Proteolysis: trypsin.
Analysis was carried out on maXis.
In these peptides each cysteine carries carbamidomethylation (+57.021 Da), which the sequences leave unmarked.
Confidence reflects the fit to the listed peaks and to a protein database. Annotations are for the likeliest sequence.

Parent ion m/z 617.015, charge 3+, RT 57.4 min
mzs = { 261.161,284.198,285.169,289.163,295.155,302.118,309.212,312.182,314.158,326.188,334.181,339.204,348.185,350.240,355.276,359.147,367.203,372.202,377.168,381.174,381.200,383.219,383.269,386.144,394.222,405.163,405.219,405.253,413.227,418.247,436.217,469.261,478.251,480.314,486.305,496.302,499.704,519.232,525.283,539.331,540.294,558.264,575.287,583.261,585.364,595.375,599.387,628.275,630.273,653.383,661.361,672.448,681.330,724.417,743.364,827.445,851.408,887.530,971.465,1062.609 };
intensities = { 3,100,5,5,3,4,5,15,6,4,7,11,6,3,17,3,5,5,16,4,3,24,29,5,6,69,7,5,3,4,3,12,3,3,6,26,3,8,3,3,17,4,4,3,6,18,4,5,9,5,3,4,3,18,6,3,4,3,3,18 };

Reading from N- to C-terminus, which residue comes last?
Arginine, written R.

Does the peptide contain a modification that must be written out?
No, none.

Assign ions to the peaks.
y2 +HR (312.182), y3 +A (383.219), y4 +L (496.302), y5 +V (595.375), y6 +E (724.417), y9 +PQL (1062.609), b3 +GLI (284.198), b4 +V (383.269), b5 +P (480.314), y2-NH3 (295.155), a4 (355.276), int PQL (339.204), int PFC (405.163), int PFCPQ (630.273), int PFCPQL (743.364)

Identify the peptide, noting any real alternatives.
GLIVPFCPQLEVLAHR
P(correct): 99%

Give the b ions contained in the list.
b3, b4 and b5.